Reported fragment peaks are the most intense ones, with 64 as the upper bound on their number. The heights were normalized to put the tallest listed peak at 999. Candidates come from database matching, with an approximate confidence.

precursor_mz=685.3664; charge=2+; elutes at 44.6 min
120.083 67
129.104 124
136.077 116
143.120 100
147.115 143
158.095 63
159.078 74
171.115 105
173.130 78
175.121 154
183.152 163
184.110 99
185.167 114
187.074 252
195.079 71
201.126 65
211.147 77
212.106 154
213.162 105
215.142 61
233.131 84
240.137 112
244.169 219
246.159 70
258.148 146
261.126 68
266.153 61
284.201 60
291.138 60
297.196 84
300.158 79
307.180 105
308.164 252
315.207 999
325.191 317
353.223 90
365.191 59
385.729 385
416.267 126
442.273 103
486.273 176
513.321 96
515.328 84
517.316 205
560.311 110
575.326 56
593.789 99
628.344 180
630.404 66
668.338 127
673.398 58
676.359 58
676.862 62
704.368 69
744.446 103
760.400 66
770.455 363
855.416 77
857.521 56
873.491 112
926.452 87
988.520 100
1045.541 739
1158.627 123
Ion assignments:
  175.121 y1 +R
  246.159 y2 +A
  416.267 y4 +GL
  517.316 y5 +T
  630.404 y6 +I
  744.446 y7 +N
  873.491 y8 +E
  988.520 y9 +D
  1045.541 y10 +G
  1158.627 y11 +I
  628.344 y12++ +P
  212.106 b2 +NP
  325.191 b3 +I
  158.095 y1-NH3
  195.079 b2-NH3
  307.180 b3-H2O
  308.164 b3-NH3
  365.191 b4-NH3
  184.110 a2
  297.196 a3
  676.359 prec-H2O++
  676.862 prec-H2O++ isotope
Putative IDs:
1. NPIGDENITGLAR | 0.99
Theoretical neutral mass: 1368.6997 Da
Precursor error: +13.5 ppm
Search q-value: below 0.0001
Residues the ladder does not order: G10-L11

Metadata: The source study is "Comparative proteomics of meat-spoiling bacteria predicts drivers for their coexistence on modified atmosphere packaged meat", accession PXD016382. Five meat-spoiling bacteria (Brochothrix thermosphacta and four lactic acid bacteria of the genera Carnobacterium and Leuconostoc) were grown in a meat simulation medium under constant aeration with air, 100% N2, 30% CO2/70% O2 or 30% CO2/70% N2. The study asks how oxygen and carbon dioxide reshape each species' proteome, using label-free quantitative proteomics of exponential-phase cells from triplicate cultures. Proteins were subjected to digestion with trypsin. The instrument was Q Exactive HF-X, and the fragmentation method was HCD.